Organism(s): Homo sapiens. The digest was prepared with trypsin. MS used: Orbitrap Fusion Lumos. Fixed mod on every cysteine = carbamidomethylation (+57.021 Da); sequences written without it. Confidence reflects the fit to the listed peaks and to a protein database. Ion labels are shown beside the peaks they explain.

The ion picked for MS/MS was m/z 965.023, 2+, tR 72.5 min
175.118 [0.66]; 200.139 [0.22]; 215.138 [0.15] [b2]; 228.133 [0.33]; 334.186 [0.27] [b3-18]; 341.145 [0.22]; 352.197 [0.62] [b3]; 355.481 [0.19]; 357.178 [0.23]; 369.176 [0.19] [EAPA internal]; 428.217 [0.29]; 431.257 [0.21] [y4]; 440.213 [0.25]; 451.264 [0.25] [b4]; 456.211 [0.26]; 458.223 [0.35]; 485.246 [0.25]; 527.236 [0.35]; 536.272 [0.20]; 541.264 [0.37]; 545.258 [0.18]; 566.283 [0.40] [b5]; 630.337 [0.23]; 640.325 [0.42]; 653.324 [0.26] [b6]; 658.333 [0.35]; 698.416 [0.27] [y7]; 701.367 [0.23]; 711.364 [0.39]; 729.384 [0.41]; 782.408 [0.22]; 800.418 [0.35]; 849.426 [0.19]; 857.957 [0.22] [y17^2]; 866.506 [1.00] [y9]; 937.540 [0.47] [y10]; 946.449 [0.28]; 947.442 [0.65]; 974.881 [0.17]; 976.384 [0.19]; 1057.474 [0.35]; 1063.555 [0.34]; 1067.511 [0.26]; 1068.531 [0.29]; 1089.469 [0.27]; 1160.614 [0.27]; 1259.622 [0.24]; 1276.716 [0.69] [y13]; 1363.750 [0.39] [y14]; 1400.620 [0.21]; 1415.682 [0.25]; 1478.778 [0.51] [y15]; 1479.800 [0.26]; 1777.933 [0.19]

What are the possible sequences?
1. LTHVDSPLEAPAGPLGQVK [99%]

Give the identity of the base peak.
You are looking at y9 at m/z 866.506, which corresponds to the last 9 residues (PAGPLGQVK), charge 1+.

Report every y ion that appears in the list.
y4, y7, y9, y10, y13, y14, y15 and y17.

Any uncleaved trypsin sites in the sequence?
No missed cleavages.

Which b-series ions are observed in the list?
b2, b3, b4, b5 and b6.